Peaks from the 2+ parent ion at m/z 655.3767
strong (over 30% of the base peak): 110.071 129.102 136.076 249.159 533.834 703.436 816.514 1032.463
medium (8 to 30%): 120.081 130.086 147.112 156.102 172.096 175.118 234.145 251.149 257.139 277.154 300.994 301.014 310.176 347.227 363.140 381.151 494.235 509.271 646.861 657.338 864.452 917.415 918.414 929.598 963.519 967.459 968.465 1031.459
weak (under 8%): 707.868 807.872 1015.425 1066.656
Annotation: 533.834 is y9++ | 110.071 is immonium H | 816.514 is y7+ | 703.436 is y6+ | 129.102 is y1-H2O+ | 929.598 is y8+ | 381.151 is b3+ | 147.112 is y1+ | 494.235 is b4+ | 646.861 is prec-NH3++ | 251.149 is HL internal | 130.086 is y1-NH3+ | 963.519 is b8+ | 234.145 is y2+ | 363.140 is b3-H2O+ | 347.227 is y3+ | 864.452 is b7+ | 1066.656 is y9+
Call: NEHLIGK(lac)VLSK
Probability: 90%
Alternatives: none in contention
Modified residues: lactylation on K7 | Elemental formula: C58H100N16O18 | Monoisotopic mass: 1308.7402 Da | Mass error: -1.0 ppm | Backbone bonds with an ion: 8 of 10 | Residues whose order the peaks leave open: N1-E2, G6-K7

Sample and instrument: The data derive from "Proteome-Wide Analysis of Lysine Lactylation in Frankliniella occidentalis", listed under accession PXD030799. The sample was obtained from Frankliniella sp. BIOUG14947-G11. The sample: material: whole insect; extract: anti-lactyllysine immunoaffinity enrichment. The proteins underwent trypsin digestion. MS/MS on Q Exactive HF, fragmentation by HCD.